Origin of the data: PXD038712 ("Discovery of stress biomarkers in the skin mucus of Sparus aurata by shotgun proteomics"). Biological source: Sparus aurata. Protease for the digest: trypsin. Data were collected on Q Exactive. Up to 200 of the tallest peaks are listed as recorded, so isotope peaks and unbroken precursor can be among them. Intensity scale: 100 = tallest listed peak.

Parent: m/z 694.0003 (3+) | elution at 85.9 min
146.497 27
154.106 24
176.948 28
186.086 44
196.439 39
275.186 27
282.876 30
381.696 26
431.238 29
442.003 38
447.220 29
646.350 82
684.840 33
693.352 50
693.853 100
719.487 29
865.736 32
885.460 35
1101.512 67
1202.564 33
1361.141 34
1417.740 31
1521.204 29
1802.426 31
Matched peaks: 431.238 y3 +HFK, 1101.512 y9, 1202.564 y10 +T, 186.086 b2 +GQ
Ranked matches:
1. GQLSTYDITPEETVDHFK [60%]
Measured neutral mass: 2078.979 Da